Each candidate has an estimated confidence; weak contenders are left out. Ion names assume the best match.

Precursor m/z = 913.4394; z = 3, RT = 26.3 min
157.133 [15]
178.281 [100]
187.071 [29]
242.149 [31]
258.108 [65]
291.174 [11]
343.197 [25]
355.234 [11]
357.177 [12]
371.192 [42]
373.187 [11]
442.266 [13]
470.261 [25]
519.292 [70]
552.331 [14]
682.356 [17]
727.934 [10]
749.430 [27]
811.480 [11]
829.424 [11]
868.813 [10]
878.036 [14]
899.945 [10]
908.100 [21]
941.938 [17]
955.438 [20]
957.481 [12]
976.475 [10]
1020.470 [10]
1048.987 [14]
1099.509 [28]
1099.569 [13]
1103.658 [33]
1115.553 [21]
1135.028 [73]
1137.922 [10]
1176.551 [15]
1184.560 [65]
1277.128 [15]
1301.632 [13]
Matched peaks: y4 = 519.292, y5 = 682.356, y6 = 829.424, y7 = 957.481, y9 = 1115.553, y10 = 1301.632, y15^2+ = 941.938, y17^2+ = 1048.987, y18^2+ = 1099.509, y19^2+ = 1135.028, y20^2+ = 1184.560, b2 = 187.071, b3 = 258.108, b4 = 371.192, b5 = 470.261, b18^2+ = 955.438, b19-NH3^2+ = 1020.470, a4 = 343.197, a5 = 442.266, internal AIVA = 355.234, internal PFQ = 373.187
Peptide matches:
* GEAIVATDVGQHQMWSAQFYPFQK - confident
Modified residues: none | Theoretical neutral mass: 2737.2959 Da | Explained intensity: 61% | Cleavages seen: 13 of 23 | Source protein: Acetolactate synthase large subunit (ilvB, P37251) | Species: Bacillus subtilis

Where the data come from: The sample material stems from Bacillus subtilis subsp. subtilis str. 168. Digestion: trypsin. The instrument in this experiment was Orbitrap Fusion Lumos.